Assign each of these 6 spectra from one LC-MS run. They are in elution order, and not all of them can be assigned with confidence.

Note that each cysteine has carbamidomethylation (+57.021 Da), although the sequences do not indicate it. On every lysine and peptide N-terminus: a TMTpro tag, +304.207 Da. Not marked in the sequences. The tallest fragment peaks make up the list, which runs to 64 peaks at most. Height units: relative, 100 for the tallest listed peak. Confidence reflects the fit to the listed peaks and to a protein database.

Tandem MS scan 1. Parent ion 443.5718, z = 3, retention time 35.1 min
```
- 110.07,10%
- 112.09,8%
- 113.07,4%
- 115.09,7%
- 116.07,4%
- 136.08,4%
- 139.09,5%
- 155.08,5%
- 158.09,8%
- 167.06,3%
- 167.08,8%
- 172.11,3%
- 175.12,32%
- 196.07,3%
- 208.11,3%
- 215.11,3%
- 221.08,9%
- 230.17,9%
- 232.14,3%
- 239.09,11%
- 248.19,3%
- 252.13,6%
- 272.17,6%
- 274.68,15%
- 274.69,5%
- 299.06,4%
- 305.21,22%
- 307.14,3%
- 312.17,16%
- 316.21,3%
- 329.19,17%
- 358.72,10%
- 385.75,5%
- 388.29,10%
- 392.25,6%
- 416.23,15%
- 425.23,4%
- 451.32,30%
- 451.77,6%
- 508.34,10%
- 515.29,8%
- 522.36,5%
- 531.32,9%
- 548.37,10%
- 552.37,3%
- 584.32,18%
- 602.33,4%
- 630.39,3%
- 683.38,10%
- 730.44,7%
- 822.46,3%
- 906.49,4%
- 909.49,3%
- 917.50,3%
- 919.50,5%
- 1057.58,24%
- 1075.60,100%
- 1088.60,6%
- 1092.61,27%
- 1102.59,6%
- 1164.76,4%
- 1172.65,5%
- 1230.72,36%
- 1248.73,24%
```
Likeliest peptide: SRVS[Phospho]VSPGR
How sure: very high
Calculated mass: 1327.6934 Da | Mass error: +0.1 ppm | Organism: Mus musculus
What each peak is:
```
- 110.07,10% ?
- 112.09,8% imm. R-NH3
- 113.07,4% ?
- 115.09,7% ?
- 116.07,4% ?
- 136.08,4% ?
- 139.09,5% ?
- 155.08,5% ?
- 158.09,8% y(1)-NH3
- 167.06,3% ?
- 167.08,8% ?
- 172.11,3% ?
- 175.12,32% y(1)
- 196.07,3% ?
- 208.11,3% ?
- 215.11,3% y(2)-NH3
- 221.08,9% ?
- 230.17,9% ?
- 232.14,3% y(2)
- 239.09,11% ?
- 248.19,3% ?
- 252.13,6% ?
- 272.17,6% ?
- 274.68,15% b(2)++
- 274.69,5% ?
- 299.06,4% ?
- 305.21,22% tag ion
- 307.14,3% ?
- 312.17,16% y(3)-NH3
- 316.21,3% ?
- 329.19,17% y(3)
- 358.72,10% b(4)-H3PO4++
- 385.75,5% ?
- 388.29,10% ?
- 392.25,6% b(1)
- 416.23,15% y(4)
- 425.23,4% ?
- 451.32,30% ?
- 451.77,6% b(6)-H3PO4++
- 508.34,10% ?
- 515.29,8% y(5)
- 522.36,5% ?
- 531.32,9% b(2)-NH3
- 548.37,10% ?
- 552.37,3% ?
- 584.32,18% y(6)-H3PO4
- 602.33,4% ?
- 630.39,3% b(3)-NH3
- 683.38,10% y(7)-H3PO4
- 730.44,7% ?
- 822.46,3% ?
- 906.49,4% ?
- 909.49,3% ?
- 917.50,3% ?
- 919.50,5% ?
- 1057.58,24% ?
- 1075.60,100% ?
- 1088.60,6% ?
- 1092.61,27% ?
- 1102.59,6% ?
- 1164.76,4% ?
- 1172.65,5% ?
- 1230.72,36% ?
- 1248.73,24% ?
```

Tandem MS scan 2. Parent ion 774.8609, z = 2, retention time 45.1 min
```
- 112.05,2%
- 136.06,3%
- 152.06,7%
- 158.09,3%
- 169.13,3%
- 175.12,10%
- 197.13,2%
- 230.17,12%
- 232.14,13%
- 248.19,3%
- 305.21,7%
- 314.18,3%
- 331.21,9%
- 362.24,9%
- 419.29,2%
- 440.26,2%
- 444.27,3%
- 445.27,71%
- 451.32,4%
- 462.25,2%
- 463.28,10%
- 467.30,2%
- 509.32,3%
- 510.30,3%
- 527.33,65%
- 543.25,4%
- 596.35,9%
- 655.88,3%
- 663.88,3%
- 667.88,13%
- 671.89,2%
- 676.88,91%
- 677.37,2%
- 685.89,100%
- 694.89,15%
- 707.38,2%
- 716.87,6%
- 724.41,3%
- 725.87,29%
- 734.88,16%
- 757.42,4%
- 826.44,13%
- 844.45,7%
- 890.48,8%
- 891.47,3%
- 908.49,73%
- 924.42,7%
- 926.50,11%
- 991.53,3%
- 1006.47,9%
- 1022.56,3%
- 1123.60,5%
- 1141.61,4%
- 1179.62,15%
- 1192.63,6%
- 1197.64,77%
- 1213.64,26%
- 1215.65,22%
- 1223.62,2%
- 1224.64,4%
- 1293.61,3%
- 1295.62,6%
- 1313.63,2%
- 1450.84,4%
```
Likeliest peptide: GT[Phospho]PSQS[Phospho]PVVGR
How sure: very high
Calculated mass: 1547.7071 Da | Mass error: +0.1 ppm | Organism: Mus musculus
What each peak is:
```
- 112.05,2% ?
- 136.06,3% ?
- 152.06,7% ?
- 158.09,3% y(1)-NH3
- 169.13,3% ?
- 175.12,10% y(1)
- 197.13,2% ?
- 230.17,12% ?
- 232.14,13% y(2)
- 248.19,3% ?
- 305.21,7% tag ion
- 314.18,3% y(3)-NH3
- 331.21,9% y(3)
- 362.24,9% b(1)
- 419.29,2% ?
- 440.26,2% ?
- 444.27,3% ?
- 445.27,71% b(2)-H3PO4
- 451.32,4% ?
- 462.25,2% ?
- 463.28,10% ?
- 467.30,2% ?
- 509.32,3% ?
- 510.30,3% y(5)-NH3
- 527.33,65% y(5)
- 543.25,4% b(2)
- 596.35,9% y(6)-H3PO4
- 655.88,3% ?
- 663.88,3% ?
- 667.88,13% ?
- 671.89,2% ?
- 676.88,91% ?
- 677.37,2% ?
- 685.89,100% ?
- 694.89,15% ?
- 707.38,2% ?
- 716.87,6% ?
- 724.41,3% y(7)-H3PO4
- 725.87,29% precursor-H3PO4++
- 734.88,16% ?
- 757.42,4% b(5)-H3PO4
- 826.44,13% ?
- 844.45,7% ?
- 890.48,8% ?
- 891.47,3% ?
- 908.49,73% y(9)-H3PO4
- 924.42,7% b(6)-H3PO4
- 926.50,11% ?
- 991.53,3% ?
- 1006.47,9% y(9)
- 1022.56,3% ?
- 1123.60,5% ?
- 1141.61,4% ?
- 1179.62,15% ?
- 1192.63,6% ?
- 1197.64,77% ?
- 1213.64,26% ?
- 1215.65,22% ?
- 1223.62,2% ?
- 1224.64,4% ?
- 1293.61,3% ?
- 1295.62,6% ?
- 1313.63,2% ?
- 1450.84,4% ?
```

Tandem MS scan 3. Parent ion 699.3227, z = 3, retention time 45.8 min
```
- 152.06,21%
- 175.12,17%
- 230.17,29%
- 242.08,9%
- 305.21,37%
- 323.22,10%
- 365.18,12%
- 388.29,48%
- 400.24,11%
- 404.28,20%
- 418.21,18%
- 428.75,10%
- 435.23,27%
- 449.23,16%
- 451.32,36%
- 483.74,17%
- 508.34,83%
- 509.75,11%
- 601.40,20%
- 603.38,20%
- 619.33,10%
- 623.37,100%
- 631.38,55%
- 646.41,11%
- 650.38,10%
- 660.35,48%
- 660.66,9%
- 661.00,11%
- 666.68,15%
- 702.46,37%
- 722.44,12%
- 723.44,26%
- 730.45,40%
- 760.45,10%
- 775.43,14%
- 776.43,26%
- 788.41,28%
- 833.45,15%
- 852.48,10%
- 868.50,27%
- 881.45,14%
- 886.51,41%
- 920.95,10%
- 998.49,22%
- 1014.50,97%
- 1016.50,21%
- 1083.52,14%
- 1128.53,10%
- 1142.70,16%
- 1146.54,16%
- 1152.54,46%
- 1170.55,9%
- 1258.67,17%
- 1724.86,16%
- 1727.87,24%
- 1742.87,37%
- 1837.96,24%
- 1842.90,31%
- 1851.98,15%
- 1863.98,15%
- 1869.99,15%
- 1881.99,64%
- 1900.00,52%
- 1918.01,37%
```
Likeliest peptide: RTS[Phospho]VSS[Phospho]PEQPQPYR
How sure: low
Alternatives: RTS[Phospho]VS[Phospho]SPEQPQPYR [very low]; RT[Phospho]SVSS[Phospho]PEQPQPYR [very low]; RT[Phospho]SVS[Phospho]SPEQPQPYR [very low]
Localization is not certain.
What each peak is (best match):
```
- 152.06,21% ?
- 175.12,17% y(1)
- 230.17,29% ?
- 242.08,9% ?
- 305.21,37% tag ion
- 323.22,10% ?
- 365.18,12% b(3)++
- 388.29,48% ?
- 400.24,11% ?
- 404.28,20% ?
- 418.21,18% y(3)-NH3
- 428.75,10% ?
- 435.23,27% y(3)
- 449.23,16% b(5)-H2O++
- 451.32,36% ?
- 483.74,17% ?
- 508.34,83% ?
- 509.75,11% ?
- 601.40,20% ?
- 603.38,20% ?
- 619.33,10% ?
- 623.37,100% ?
- 631.38,55% b(3)-H3PO4
- 646.41,11% ?
- 650.38,10% ?
- 660.35,48% y(5)
- 660.66,9% ?
- 661.00,11% ?
- 666.68,15% ?
- 702.46,37% ?
- 722.44,12% ?
- 723.44,26% ?
- 730.45,40% b(4)-H3PO4
- 760.45,10% ?
- 775.43,14% ?
- 776.43,26% ?
- 788.41,28% y(6)
- 833.45,15% ?
- 852.48,10% ?
- 868.50,27% ?
- 881.45,14% ?
- 886.51,41% ?
- 920.95,10% ?
- 998.49,22% ?
- 1014.50,97% y(8)
- 1016.50,21% ?
- 1083.52,14% y(9)-H3PO4
- 1128.53,10% ?
- 1142.70,16% ?
- 1146.54,16% ?
- 1152.54,46% ?
- 1170.55,9% y(10)-H3PO4
- 1258.67,17% ?
- 1724.86,16% ?
- 1727.87,24% ?
- 1742.87,37% ?
- 1837.96,24% ?
- 1842.90,31% ?
- 1851.98,15% ?
- 1863.98,15% ?
- 1869.99,15% ?
- 1881.99,64% ?
- 1900.00,52% ?
- 1918.01,37% ?
```

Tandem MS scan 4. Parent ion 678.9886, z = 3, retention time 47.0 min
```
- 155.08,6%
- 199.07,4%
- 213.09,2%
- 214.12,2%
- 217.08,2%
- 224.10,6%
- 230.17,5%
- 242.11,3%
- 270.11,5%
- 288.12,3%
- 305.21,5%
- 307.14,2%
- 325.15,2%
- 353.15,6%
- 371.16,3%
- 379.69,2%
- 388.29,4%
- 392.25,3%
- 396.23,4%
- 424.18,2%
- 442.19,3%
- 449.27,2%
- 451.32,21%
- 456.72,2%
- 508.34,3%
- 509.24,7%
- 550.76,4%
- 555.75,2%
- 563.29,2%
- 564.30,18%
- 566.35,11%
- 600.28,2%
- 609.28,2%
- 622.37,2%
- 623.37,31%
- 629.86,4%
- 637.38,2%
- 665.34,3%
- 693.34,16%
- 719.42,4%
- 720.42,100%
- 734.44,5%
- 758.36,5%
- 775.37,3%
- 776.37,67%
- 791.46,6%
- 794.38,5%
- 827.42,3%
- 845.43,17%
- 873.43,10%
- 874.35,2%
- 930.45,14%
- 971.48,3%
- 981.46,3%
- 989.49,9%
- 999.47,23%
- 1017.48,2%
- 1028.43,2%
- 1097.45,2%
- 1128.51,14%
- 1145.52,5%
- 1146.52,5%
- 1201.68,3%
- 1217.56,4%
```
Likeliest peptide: SGDET[Phospho]PGSEAPGDK
How sure: very high
Calculated mass: 2033.9440 Da | Mass error: -0.0 ppm
What each peak is:
```
- 155.08,6% int. PG
- 199.07,4% int. SE-H2O
- 213.09,2% ?
- 214.12,2% ?
- 217.08,2% int. SE
- 224.10,6% int. PGS-H2O
- 230.17,5% ?
- 242.11,3% int. PGS
- 270.11,5% int. PGD
- 288.12,3% int. SEA
- 305.21,5% tag ion
- 307.14,2% ?
- 325.15,2% ?
- 353.15,6% ?
- 371.16,3% int. PGSE
- 379.69,2% ?
- 388.29,4% ?
- 392.25,3% b(1)
- 396.23,4% y(5)++
- 424.18,2% ?
- 442.19,3% int. PGSEA
- 449.27,2% b(2)
- 451.32,21% y(1)
- 456.72,2% ?
- 508.34,3% ?
- 509.24,7% ?
- 550.76,4% ?
- 555.75,2% ?
- 563.29,2% ?
- 564.30,18% b(3)
- 566.35,11% y(2)
- 600.28,2% ?
- 609.28,2% ?
- 622.37,2% ?
- 623.37,31% y(3)
- 629.86,4% ?
- 637.38,2% ?
- 665.34,3% a(4)
- 693.34,16% b(4)
- 719.42,4% ?
- 720.42,100% y(4)
- 734.44,5% ?
- 758.36,5% ?
- 775.37,3% ?
- 776.37,67% b(5)-H3PO4
- 791.46,6% y(5)
- 794.38,5% ?
- 827.42,3% ?
- 845.43,17% ?
- 873.43,10% b(6)-H3PO4
- 874.35,2% b(5)
- 930.45,14% b(7)-H3PO4
- 971.48,3% ?
- 981.46,3% ?
- 989.49,9% ?
- 999.47,23% ?
- 1017.48,2% b(8)-H3PO4
- 1028.43,2% b(7)
- 1097.45,2% b(8)-H2O
- 1128.51,14% ?
- 1145.52,5% ?
- 1146.52,5% b(9)-H3PO4
- 1201.68,3% ?
- 1217.56,4% b(10)-H3PO4
```

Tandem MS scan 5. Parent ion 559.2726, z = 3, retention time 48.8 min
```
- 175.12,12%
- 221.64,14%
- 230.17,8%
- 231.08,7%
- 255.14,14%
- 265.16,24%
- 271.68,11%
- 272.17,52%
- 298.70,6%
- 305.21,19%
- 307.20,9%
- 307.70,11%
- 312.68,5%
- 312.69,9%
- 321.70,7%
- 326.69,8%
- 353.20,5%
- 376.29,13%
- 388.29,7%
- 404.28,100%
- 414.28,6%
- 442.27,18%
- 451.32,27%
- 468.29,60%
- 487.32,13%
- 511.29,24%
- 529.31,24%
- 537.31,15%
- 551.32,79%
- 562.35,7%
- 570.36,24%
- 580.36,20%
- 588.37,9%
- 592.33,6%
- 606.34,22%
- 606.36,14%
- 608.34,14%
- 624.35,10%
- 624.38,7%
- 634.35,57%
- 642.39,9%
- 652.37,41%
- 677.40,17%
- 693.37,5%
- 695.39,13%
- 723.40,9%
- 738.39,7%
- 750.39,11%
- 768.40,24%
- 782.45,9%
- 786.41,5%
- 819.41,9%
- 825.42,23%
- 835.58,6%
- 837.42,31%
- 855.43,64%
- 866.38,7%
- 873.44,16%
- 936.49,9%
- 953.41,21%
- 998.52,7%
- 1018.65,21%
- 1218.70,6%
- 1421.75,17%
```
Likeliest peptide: VM[Oxidation]TASGSSS[Phospho]PVPR
How sure: high
Calculated mass: 1674.7973 Da | Mass error: -0.8 ppm | Organism: Mus musculus
What each peak is:
```
- 175.12,12% y(1)
- 221.64,14% ?
- 230.17,8% ?
- 231.08,7% ?
- 255.14,14% y(2)-NH3
- 265.16,24% ?
- 271.68,11% ?
- 272.17,52% y(2)
- 298.70,6% ?
- 305.21,19% tag ion
- 307.20,9% ?
- 307.70,11% ?
- 312.68,5% y(6)-H3PO4++
- 312.69,9% ?
- 321.70,7% ?
- 326.69,8% ?
- 353.20,5% ?
- 376.29,13% a(1)
- 388.29,7% ?
- 404.28,100% b(1)
- 414.28,6% ?
- 442.27,18% ?
- 451.32,27% ?
- 468.29,60% y(4)
- 487.32,13% b(2)-CH4SO
- 511.29,24% ?
- 529.31,24% ?
- 537.31,15% y(5)-H3PO4
- 551.32,79% b(2)
- 562.35,7% ?
- 570.36,24% ?
- 580.36,20% ?
- 588.37,9% b(3)-CH4SO
- 592.33,6% ?
- 606.34,22% ?
- 606.36,14% ?
- 608.34,14% ?
- 624.35,10% y(6)-H3PO4
- 624.38,7% a(3)
- 634.35,57% b(3)-H2O
- 642.39,9% ?
- 652.37,41% b(3)
- 677.40,17% ?
- 693.37,5% ?
- 695.39,13% ?
- 723.40,9% b(4)
- 738.39,7% ?
- 750.39,11% ?
- 768.40,24% y(8)-H3PO4
- 782.45,9% ?
- 786.41,5% ?
- 819.41,9% ?
- 825.42,23% ?
- 835.58,6% ?
- 837.42,31% ?
- 855.43,64% y(9)-H3PO4
- 866.38,7% y(8)
- 873.44,16% ?
- 936.49,9% ?
- 953.41,21% y(9)
- 998.52,7% ?
- 1018.65,21% ?
- 1218.70,6% ?
- 1421.75,17% ?
```

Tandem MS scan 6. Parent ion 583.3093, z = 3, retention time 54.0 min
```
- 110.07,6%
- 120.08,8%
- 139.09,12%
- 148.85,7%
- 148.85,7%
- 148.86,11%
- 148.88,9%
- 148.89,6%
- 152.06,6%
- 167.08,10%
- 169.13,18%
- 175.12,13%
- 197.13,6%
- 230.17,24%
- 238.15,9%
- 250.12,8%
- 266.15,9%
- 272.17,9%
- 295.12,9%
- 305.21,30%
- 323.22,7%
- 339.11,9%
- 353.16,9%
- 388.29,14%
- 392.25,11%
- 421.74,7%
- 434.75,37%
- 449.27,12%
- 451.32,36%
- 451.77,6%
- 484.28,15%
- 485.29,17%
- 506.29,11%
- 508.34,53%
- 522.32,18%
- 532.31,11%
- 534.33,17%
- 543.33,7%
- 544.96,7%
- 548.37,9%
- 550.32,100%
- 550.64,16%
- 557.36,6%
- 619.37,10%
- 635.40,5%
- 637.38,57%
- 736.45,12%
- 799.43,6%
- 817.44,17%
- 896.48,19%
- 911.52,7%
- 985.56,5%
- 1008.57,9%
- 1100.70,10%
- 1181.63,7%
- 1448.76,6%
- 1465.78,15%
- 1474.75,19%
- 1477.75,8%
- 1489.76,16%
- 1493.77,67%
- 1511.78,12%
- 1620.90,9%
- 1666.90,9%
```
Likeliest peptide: SGTPTS[Phospho]PVEGK
How sure: high
Calculated mass: 1746.9050 Da | Mass error: +0.6 ppm | Organism: Mus musculus
What each peak is:
```
- 110.07,6% ?
- 120.08,8% ?
- 139.09,12% ?
- 148.85,7% ?
- 148.85,7% ?
- 148.86,11% ?
- 148.88,9% ?
- 148.89,6% ?
- 152.06,6% ?
- 167.08,10% ?
- 169.13,18% ?
- 175.12,13% ?
- 197.13,6% ?
- 230.17,24% ?
- 238.15,9% ?
- 250.12,8% ?
- 266.15,9% ?
- 272.17,9% ?
- 295.12,9% ?
- 305.21,30% tag ion
- 323.22,7% ?
- 339.11,9% ?
- 353.16,9% ?
- 388.29,14% ?
- 392.25,11% b(1)
- 421.74,7% ?
- 434.75,37% ?
- 449.27,12% b(2)
- 451.32,36% y(1)
- 451.77,6% y(6)-H3PO4++
- 484.28,15% ?
- 485.29,17% ?
- 506.29,11% ?
- 508.34,53% y(2)
- 522.32,18% a(3)
- 532.31,11% b(3)-H2O
- 534.33,17% ?
- 543.33,7% ?
- 544.96,7% ?
- 548.37,9% ?
- 550.32,100% b(3)
- 550.64,16% ?
- 557.36,6% ?
- 619.37,10% y(3)-H2O
- 635.40,5% ?
- 637.38,57% y(3)
- 736.45,12% y(4)
- 799.43,6% ?
- 817.44,17% b(6)-H3PO4
- 896.48,19% ?
- 911.52,7% ?
- 985.56,5% ?
- 1008.57,9% ?
- 1100.70,10% ?
- 1181.63,7% ?
- 1448.76,6% ?
- 1465.78,15% ?
- 1474.75,19% ?
- 1477.75,8% ?
- 1489.76,16% ?
- 1493.77,67% ?
- 1511.78,12% ?
- 1620.90,9% ?
- 1666.90,9% ?
```

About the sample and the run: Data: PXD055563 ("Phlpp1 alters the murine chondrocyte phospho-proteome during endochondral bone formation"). Source organism: Mus musculus. The sample: material: chondrocytes; extract: phosphopeptide enriched (Fe-NTA); fraction: 05. Proteolysis was carried out with trypsin. What were the spectra measured on? Orbitrap Fusion Lumos.